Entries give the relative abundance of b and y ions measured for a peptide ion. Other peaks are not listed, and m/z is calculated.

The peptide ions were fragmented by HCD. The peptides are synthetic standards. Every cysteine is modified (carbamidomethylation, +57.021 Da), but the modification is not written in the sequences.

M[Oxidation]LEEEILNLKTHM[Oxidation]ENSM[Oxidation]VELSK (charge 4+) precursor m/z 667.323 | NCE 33
147.113[90.9%] "y1"
234.145[100.0%] "y2"
261.127[94.5%] "b2"
347.229[54.7%] "y3"
390.169[47.9%] "b3"
476.271[55.4%] "y4"
575.340[49.3%] "y5"
615.326[17.8%] "b10++"
648.255[23.9%] "b5"
668.797[19.3%] "y11++"
673.680[24.0%] "y17+++"
716.694[19.6%] "y18+++"
722.375[23.8%] "y6"
759.708[18.1%] "y19+++"
783.369[61.2%] "y13++"
807.897[45.4%] "b13++"
809.407[46.6%] "y7"
839.911[45.3%] "y14++"
896.932[69.3%] "y15++"
953.474[66.9%] "y16++"
1199.528[22.9%] "y10"

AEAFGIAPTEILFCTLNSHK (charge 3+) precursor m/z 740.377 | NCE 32
147.113[2.8%] "y1"
201.087[100.0%] "b2"
272.124[58.2%] "b3"
284.172[6.3%] "y2"
371.204[8.6%] "y3"
419.193[2.0%] "b4"
430.208[2.2%] "y7++"
476.214[5.2%] "b5"
485.247[10.5%] "y4"
503.742[3.9%] "y8++"
560.284[1.8%] "y9++"
589.298[3.6%] "b6"
598.331[6.2%] "y5"
660.335[1.8%] "b7"
681.348[3.8%] "y11++"
699.378[12.7%] "y6"
731.872[4.7%] "y12++"
780.398[57.0%] "y13++"
815.917[34.4%] "y14++"
859.409[26.8%] "y7"
872.459[1.8%] "y15++"
900.969[10.3%] "y16++"
974.503[4.8%] "y17++"
987.478[2.1%] "b10"
1006.477[44.8%] "y8"
1119.562[36.4%] "y9"
1232.646[14.8%] "y10"
1361.688[7.9%] "y11"
1462.736[4.7%] "y12"
1559.789[24.5%] "y13"
1630.826[4.3%] "y14"

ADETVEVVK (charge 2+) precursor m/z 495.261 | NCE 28
147.113[36.7%] "y1"
187.071[88.5%] "b2"
246.181[20.1%] "y2"
316.114[17.6%] "b3"
345.250[12.3%] "y3"
474.292[25.9%] "y4"
573.361[41.8%] "y5"
674.408[82.7%] "y6"
803.451[100.0%] "y7"
918.478[26.0%] "y8"

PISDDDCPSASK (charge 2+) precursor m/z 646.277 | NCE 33
147.113[4.1%] "y1"
211.144[29.9%] "b2"
234.145[9.5%] "y2"
298.176[6.6%] "b3"
305.182[5.2%] "y3"
325.152[1.4%] "y6++"
392.214[2.8%] "y4"
413.203[4.2%] "b4"
489.267[34.9%] "y5"
528.230[2.4%] "b5"
643.257[3.4%] "b6"
649.297[19.6%] "y6"
764.324[10.6%] "y7"
803.288[3.4%] "b7"
879.351[11.7%] "y8"
987.372[0.6%] "b9"
994.378[12.5%] "y9"
1058.410[0.6%] "b10"
1081.410[100.0%] "y10"
1194.494[19.1%] "y11"

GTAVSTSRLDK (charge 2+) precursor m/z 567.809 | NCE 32
147.113[10.0%] "y1"
159.076[7.3%] "b2"
230.114[14.1%] "b3"
262.140[3.0%] "y2"
329.182[7.3%] "b4"
360.206[0.6%] "y6++"
375.224[1.0%] "y3"
403.722[6.2%] "y7++"
416.214[3.9%] "b5"
453.256[15.4%] "y8++"
488.775[15.8%] "y9++"
531.325[0.7%] "y4"
539.299[4.0%] "y10++"
618.357[12.7%] "y5"
719.405[37.4%] "y6"
760.395[2.5%] "b8"
806.437[100.0%] "y7"
873.479[0.8%] "b9"
905.505[24.1%] "y8"
976.542[12.3%] "y9"
988.506[7.1%] "b10"

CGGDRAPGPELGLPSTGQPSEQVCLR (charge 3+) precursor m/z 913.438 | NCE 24
175.119[8.7%] "y1"
275.081[3.3%] "b3"
448.234[9.7%] "y3"
494.748[28.5%] "y8++"
499.211[10.4%] "b10++"
555.753[12.9%] "b11++"
584.264[89.9%] "b12++"
617.246[18.7%] "b6"
640.806[36.1%] "b13++"
675.361[8.2%] "y5"
729.854[100.0%] "y13++"
783.372[4.7%] "b16++"
786.396[7.4%] "y14++"
804.403[4.8%] "y6"
811.883[3.4%] "b17++"
875.912[15.1%] "b18++"
891.435[13.0%] "y7"
988.488[85.7%] "y8"
997.416[11.1%] "b10"
1032.476[3.6%] "b21++"
1061.533[3.8%] "y20++"
1110.500[8.4%] "b11"
1167.521[17.1%] "b12"
1173.568[18.7%] "y10"
1274.616[9.5%] "y11"
1280.605[73.8%] "b13"
1282.597[20.9%] "b25++"
1361.648[8.3%] "y12"
1458.701[65.2%] "y13"
1750.818[4.8%] "b18"

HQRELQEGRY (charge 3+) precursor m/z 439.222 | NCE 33
182.081[8.3%] "y1"
211.617[3.5%] "b3++"
266.125[4.7%] "b2"
276.138[12.6%] "b4++"
332.680[7.6%] "b5++"
338.182[1.1%] "y2"
395.204[23.8%] "y3"
396.709[10.7%] "b6++"
461.230[4.9%] "b7++"
489.741[2.7%] "b8++"
524.246[22.4%] "y4"
525.770[23.4%] "y8++"
551.268[5.7%] "b4"
589.799[100.0%] "y9++"
652.305[14.7%] "y5"
664.353[5.1%] "b5"
765.389[6.6%] "y6"
792.411[1.6%] "b6"
894.432[4.3%] "y7"

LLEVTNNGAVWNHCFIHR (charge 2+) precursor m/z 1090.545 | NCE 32
175.119[73.1%] "y1"
227.175[99.2%] "b2"
312.178[50.3%] "y2"
356.218[100.0%] "b3"
425.262[40.1%] "y3"
455.286[12.9%] "b4"
572.330[28.6%] "y4"
732.361[37.2%] "y5"
863.405[9.1%] "y14++"
869.420[44.0%] "y6"
983.463[56.7%] "y7"
1169.542[79.5%] "y8"
1268.611[30.2%] "y9"
1396.669[25.1%] "y11"
1510.712[18.9%] "y12"
1624.755[16.9%] "y13"
1725.803[9.0%] "y14"